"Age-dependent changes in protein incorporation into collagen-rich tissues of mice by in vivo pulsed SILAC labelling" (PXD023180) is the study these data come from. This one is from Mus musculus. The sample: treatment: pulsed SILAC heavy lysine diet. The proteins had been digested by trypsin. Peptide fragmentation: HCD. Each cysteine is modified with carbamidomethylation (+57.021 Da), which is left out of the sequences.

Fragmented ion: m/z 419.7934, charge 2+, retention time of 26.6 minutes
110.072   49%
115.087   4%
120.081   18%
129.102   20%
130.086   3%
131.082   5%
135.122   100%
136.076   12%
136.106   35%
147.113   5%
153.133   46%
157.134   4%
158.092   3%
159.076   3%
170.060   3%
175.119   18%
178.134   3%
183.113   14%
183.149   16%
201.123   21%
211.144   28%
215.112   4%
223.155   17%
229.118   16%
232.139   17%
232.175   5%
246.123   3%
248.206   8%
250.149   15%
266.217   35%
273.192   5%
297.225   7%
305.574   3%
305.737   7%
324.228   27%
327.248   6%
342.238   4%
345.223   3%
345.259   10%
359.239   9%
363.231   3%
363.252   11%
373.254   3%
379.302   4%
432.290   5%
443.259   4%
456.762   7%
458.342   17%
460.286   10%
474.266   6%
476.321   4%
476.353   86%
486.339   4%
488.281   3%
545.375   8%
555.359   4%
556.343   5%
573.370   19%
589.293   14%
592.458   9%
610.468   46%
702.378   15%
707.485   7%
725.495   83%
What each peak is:
153.133	y1 +K(+6.02)
266.217	y2 +L
379.302	y3 +I
476.353	y4 +P
610.468	y5 +K(+6.02)
305.737	y5++
725.495	y6 +D
363.252	y6++
229.118	b2 +ID
363.231	b3 +K(+6.02)
460.286	b4 +P
573.370	b5 +I
135.122	y1-H2O
136.106	y1-NH3
248.206	y2-H2O
458.342	y4-H2O
297.225	y5-NH3++
707.485	y6-H2O
345.223	b3-H2O
443.259	b4-NH3
555.359	b5-H2O
556.343	b5-NH3
201.123	a2
432.290	a4
545.375	a5
183.149	internal PI-CO
211.144	internal PI
232.175	internal K(+6.02)P
250.149	internal DK(+6.02)
324.228	internal PIL
345.259	internal K(+6.02)PI
Matches:
- IDK(+6.02)PILK(+6.02): 99%
Formula: C27[13C]12H71N9O10 | Mass error: -0.5 ppm | Bond coverage: 6 of 6 | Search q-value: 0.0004 | Protein match: Large ribosomal subunit protein uL2 (Rpl8, P62918) | Location: 175-181 | Species: Mus musculus | Precursor neutral mass: 837.572 Da